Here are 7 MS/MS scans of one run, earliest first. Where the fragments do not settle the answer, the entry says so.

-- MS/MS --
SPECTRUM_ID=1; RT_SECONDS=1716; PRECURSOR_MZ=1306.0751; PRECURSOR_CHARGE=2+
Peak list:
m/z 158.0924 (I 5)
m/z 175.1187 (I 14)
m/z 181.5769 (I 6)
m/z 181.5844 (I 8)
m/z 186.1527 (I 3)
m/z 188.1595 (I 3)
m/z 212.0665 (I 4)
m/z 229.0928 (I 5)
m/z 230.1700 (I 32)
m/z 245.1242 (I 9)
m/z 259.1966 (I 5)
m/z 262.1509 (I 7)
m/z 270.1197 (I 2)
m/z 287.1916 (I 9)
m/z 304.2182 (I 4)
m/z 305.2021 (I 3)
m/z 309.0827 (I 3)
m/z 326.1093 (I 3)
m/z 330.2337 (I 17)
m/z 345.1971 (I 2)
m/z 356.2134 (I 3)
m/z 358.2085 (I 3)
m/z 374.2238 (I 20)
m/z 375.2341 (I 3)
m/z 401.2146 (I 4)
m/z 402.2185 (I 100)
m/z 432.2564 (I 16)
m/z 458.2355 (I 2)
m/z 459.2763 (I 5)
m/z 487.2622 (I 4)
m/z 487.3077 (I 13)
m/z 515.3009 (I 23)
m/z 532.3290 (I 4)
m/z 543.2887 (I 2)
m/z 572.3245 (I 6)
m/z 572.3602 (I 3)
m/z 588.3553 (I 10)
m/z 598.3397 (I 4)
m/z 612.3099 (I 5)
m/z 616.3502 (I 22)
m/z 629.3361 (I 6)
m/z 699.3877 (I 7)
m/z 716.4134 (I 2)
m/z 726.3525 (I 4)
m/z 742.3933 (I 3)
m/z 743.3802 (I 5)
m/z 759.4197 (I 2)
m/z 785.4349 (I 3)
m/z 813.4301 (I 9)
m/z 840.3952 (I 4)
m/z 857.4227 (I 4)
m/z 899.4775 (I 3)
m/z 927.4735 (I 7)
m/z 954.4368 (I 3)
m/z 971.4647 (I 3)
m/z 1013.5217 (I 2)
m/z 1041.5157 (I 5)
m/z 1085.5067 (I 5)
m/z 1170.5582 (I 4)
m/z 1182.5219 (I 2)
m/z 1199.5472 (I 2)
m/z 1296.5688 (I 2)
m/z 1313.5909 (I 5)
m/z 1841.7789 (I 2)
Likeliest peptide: (tmt)-GDITM(ox)NNNENNNNNNNM(ox)GISR
Match confidence: 0.90
Formula: C96[13C]4H164N35[15N]O42S2; Mass error: +0.3 ppm; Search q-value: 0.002; Stretches of unproven order: M5-M17
Peak labels: 158.0924 y1-NH3, 175.1187 y1, 229.0928 int(NN), 230.1700 tag ion, 245.1242 y2-NH3, 259.1966 a1, 262.1509 y2, 287.1916 b1, 358.2085 y3-NH3, 374.2238 a2, 375.2341 y3, 402.2185 b2, 432.2564 y4, 487.3077 a3, 515.3009 b3, 588.3553 a4, 598.3397 b4-H2O, 616.3502 b4, 629.3361 y6-CH4SO, 699.3877 b5-CH4SO, 743.3802 y7-CH4SO, 813.4301 b6-CH4SO, 857.4227 y8-CH4SO, 927.4735 b7-CH4SO, 971.4647 y9-CH4SO, 1041.5157 b8-CH4SO, 1085.5067 y10-CH4SO, 1170.5582 b9-CH4SO, 1199.5472 y11-CH4SO, 1313.5909 y12-CH4SO

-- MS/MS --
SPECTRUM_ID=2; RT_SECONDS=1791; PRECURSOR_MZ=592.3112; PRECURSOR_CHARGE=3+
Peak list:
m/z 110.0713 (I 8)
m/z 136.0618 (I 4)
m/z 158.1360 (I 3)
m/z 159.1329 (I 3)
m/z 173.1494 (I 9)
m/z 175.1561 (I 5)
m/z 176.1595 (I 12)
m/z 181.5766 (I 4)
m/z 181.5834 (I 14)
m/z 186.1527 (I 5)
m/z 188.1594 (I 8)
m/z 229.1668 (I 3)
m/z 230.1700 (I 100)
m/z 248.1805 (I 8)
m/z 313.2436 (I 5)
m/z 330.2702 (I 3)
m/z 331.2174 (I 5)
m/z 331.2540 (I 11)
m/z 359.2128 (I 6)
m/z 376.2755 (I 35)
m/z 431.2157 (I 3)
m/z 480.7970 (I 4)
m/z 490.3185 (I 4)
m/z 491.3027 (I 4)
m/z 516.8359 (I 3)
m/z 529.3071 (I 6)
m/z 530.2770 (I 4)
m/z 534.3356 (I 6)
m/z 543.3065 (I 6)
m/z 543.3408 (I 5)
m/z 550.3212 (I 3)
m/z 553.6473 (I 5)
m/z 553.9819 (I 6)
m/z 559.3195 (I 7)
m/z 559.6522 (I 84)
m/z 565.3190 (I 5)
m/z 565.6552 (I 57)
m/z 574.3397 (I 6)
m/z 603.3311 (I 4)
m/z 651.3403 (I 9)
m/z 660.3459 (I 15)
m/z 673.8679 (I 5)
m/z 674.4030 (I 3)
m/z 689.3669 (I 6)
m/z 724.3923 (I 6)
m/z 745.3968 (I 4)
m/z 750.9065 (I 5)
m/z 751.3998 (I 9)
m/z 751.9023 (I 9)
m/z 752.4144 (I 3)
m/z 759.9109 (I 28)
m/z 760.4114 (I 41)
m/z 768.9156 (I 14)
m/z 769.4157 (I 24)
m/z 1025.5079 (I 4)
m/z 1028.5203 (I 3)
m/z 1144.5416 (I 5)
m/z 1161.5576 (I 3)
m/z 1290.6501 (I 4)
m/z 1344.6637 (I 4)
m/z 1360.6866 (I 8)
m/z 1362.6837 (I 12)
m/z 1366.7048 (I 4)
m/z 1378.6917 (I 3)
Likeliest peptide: (tmt)-ENGTK(tmt)S(ph)EDK(tmt)
Match confidence: 0.75
Runners-up: (tmt)-ENGT(ph)K(tmt)SEDK(tmt) (confidence 0.15)
Localization is not certain.
Peak labels, assuming the first: 230.1700 tag ion, 331.2174 a1, 359.2128 b1, 376.2755 y1, 491.3027 y2, 529.3071 b6-H3PO4++, 530.2770 b3, 559.6522 precursor-H3PO4+++, 574.3397 y6-H3PO4++, 651.3403 b8-H3PO4++, 689.3669 y4-H3PO4

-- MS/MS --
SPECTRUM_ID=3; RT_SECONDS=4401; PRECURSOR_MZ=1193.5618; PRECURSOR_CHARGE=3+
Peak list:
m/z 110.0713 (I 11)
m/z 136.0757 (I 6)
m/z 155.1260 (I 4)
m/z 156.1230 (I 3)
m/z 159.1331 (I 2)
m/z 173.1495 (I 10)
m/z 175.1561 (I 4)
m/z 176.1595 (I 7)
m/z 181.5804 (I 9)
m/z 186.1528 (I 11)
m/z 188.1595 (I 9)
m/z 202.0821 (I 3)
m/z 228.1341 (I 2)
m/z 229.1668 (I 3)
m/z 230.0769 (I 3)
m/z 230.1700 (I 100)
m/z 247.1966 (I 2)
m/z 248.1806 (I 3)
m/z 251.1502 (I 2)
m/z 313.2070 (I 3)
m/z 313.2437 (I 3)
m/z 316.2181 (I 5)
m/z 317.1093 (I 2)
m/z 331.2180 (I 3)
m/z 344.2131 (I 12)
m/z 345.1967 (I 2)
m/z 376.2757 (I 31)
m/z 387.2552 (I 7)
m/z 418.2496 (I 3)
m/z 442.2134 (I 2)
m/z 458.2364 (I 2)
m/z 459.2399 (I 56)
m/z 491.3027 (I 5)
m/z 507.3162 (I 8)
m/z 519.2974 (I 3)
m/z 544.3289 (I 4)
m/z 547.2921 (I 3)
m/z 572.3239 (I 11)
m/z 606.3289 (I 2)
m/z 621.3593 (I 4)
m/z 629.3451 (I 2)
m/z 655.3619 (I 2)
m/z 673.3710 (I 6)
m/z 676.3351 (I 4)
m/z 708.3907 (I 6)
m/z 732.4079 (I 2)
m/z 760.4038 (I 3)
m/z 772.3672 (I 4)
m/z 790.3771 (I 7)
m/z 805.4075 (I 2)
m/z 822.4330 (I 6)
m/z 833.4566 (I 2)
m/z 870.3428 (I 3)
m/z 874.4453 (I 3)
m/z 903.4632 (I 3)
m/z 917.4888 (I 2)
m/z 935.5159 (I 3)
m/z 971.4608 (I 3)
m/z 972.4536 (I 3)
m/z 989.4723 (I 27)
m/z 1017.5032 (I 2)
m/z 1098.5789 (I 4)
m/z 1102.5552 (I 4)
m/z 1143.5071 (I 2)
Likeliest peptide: unidentified

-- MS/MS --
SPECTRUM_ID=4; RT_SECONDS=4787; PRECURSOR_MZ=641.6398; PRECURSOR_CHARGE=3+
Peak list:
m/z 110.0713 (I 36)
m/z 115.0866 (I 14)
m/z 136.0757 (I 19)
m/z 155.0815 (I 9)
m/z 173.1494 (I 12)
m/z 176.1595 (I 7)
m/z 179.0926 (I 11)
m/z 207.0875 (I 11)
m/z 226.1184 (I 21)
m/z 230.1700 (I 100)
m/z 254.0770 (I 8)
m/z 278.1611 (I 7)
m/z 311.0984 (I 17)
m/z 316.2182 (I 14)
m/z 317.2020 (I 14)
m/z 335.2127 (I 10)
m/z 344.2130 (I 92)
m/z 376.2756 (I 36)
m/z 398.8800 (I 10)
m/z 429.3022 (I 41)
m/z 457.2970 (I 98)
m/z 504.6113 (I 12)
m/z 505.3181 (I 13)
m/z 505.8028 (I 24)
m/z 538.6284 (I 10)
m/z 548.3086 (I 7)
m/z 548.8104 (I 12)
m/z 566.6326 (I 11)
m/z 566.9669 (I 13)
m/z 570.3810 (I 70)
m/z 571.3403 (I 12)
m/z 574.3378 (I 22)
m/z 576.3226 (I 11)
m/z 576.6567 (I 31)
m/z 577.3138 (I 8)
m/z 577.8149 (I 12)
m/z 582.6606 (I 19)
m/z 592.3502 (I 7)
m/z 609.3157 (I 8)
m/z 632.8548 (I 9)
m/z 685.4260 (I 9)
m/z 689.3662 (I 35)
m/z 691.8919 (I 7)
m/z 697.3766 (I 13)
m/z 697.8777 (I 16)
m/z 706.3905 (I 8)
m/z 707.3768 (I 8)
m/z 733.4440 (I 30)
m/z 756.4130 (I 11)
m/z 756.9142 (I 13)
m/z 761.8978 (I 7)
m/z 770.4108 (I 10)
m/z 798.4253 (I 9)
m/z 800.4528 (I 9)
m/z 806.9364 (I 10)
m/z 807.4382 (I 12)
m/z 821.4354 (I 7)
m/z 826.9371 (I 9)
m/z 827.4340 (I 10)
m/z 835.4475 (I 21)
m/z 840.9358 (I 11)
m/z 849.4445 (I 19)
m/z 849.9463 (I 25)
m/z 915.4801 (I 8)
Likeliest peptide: (tmt)-NILYVS(ph)HDS(ph)EK(tmt)
Match confidence: 0.90
Formula: C73[13C]8H131N17[15N]2O30P2; Mass error: -0.9 ppm; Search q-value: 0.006; Stretches of unproven order: V5-S9
Peak labels: 110.0713 immonium H, 136.0757 immonium Y, 230.1700 tag ion, 316.2182 a1, 344.2130 b1, 376.2756 y1, 429.3022 a2, 457.2970 b2, 505.3181 y2, 570.3810 b3, 574.3378 y3-H3PO4, 577.3138 b8-H3PO4++, 689.3662 y4-H3PO4, 733.4440 b4

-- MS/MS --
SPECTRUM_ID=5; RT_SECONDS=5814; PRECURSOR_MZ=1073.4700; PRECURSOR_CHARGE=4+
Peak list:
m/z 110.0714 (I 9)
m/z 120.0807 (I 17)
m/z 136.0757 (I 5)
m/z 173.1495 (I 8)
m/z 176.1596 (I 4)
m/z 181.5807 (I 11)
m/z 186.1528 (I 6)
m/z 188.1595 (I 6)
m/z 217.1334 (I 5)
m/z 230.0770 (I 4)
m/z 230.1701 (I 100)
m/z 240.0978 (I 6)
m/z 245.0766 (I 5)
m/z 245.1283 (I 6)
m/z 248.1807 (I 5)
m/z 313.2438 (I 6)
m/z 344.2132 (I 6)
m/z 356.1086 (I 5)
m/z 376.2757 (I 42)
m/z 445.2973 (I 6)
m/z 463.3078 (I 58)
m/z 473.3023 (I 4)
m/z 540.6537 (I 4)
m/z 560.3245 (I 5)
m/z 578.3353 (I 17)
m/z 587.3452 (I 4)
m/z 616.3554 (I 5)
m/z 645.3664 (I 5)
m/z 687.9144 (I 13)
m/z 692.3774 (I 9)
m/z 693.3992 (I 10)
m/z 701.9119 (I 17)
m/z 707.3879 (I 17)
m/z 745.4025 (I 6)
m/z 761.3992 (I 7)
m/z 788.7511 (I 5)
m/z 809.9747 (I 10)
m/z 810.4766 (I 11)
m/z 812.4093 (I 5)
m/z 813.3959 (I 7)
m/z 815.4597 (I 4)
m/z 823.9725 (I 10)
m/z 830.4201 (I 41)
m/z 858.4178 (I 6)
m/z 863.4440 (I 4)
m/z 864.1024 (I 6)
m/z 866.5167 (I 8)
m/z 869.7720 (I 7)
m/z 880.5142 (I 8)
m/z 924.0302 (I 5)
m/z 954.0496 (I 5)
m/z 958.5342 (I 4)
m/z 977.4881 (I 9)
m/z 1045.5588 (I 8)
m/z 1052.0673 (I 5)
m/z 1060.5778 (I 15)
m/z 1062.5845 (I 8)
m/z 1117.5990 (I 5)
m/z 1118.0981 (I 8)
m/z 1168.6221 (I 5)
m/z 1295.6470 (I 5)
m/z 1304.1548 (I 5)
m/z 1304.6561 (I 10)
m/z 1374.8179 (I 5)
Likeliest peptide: no confident match

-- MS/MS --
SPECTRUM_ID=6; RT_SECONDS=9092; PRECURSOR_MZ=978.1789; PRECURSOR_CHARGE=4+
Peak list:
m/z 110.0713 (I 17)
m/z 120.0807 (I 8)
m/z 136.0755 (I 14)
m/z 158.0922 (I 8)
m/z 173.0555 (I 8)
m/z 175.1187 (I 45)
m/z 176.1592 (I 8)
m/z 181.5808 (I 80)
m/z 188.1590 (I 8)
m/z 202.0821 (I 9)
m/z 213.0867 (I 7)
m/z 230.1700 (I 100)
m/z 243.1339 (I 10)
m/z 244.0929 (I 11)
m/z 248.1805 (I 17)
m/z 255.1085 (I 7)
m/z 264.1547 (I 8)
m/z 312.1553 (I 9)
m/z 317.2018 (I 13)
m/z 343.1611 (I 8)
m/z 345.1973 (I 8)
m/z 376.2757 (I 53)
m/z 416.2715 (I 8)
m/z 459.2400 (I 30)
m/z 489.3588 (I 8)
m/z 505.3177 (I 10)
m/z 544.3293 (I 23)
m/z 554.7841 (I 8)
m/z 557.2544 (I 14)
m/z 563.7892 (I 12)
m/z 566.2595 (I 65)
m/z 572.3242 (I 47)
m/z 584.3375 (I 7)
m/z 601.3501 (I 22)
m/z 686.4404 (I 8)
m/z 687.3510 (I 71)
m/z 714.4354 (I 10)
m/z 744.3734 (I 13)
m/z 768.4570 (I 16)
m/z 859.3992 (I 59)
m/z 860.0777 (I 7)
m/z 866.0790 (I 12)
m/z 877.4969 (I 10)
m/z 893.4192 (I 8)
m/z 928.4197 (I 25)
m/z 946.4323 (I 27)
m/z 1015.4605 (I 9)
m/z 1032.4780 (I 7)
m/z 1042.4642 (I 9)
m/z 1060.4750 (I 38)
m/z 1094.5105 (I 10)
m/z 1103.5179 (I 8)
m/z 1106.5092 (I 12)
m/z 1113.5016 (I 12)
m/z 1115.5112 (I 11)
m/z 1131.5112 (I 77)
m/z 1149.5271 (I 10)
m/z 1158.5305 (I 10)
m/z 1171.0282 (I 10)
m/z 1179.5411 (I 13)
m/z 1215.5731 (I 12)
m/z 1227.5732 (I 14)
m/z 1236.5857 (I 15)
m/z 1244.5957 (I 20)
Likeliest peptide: no peptide assigned

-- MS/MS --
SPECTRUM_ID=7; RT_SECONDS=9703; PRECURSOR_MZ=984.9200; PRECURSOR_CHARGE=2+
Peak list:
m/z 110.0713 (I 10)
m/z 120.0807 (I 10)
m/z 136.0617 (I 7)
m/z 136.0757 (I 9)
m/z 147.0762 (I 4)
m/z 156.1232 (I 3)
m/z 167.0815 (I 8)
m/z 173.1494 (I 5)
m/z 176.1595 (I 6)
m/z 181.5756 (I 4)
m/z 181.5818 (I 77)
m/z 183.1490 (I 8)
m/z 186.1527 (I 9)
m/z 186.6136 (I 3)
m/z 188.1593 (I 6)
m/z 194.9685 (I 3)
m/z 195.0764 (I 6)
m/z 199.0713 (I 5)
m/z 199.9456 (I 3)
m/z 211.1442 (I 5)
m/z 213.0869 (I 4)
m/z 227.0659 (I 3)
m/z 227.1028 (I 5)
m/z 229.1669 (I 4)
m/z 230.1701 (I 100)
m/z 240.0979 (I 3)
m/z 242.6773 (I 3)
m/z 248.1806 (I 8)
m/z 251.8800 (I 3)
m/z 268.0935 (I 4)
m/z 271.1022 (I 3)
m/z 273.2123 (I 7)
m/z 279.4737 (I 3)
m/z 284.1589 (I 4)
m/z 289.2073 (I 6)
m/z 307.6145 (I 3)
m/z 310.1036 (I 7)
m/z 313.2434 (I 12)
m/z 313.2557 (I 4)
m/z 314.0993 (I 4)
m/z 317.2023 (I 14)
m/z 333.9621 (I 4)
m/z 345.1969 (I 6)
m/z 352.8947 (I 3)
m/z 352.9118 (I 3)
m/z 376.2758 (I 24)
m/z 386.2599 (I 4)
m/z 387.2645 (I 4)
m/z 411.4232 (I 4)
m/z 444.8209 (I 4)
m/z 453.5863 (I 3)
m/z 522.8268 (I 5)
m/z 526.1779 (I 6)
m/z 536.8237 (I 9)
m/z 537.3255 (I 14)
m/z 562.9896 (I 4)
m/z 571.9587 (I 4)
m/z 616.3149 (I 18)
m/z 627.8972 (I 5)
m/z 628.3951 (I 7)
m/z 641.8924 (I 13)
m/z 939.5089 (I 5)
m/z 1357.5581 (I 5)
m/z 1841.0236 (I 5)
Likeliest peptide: no peptide assigned

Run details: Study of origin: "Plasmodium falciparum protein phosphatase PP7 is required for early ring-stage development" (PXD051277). The sample comes from Plasmodium falciparum 3D7. Saponin-lysed schizont pellets, urea lysis, LysC/trypsin digestion, TMT10plex labelling and pooling, SMOAC (TiO2 then Fe-NTA) phosphopeptide enrichment, basic reversed-phase fractionation; Orbitrap Eclipse with HCD MS2 or SPS-MS3 acquisition. Conditions of this sample: strain: 3D7 DiCre PP7-HA:loxP; material: schizonts (saponin-lysed parasite pellet); medium: RPMI 1640 with Albumax II in human erythrocytes; extract: SMOAC phosphopeptide enrichment, basic reversed-phase fractionation; tmt channels: vehicle (DMSO) vs rapamycin-induced PP7 disruption, 5 each; fraction: fraction 4. For digestion, trypsin was used. Precursors were fragmented using HCD; instrument: Orbitrap Eclipse.